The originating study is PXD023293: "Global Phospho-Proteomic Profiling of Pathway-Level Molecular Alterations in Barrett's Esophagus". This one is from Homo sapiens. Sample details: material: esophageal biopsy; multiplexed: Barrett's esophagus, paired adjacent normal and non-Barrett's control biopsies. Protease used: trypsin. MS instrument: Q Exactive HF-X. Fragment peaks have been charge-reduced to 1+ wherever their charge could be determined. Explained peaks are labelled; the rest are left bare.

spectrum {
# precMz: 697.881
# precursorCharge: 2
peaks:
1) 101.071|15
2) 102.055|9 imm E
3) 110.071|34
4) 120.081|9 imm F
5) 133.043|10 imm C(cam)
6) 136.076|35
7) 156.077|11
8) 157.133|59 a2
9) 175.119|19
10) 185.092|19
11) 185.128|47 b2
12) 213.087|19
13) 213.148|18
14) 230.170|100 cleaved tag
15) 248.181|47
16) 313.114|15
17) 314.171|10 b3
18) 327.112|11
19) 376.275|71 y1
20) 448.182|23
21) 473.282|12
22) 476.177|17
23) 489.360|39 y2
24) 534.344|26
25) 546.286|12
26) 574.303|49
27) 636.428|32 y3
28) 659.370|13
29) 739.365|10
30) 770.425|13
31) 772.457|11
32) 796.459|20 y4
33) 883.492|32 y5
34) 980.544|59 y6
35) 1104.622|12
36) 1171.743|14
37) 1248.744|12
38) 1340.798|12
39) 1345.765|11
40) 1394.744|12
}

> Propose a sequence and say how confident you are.
  ALETPSC(+57.02)FLK(+229.16) [firm, 99%]

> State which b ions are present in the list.
b2 and b3.

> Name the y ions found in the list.
y1, y2, y3, y4, y5 and y6.

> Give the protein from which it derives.
Signal-transducing adaptor protein 2 (STAP2, Q9UGK3), residues 147 to 156.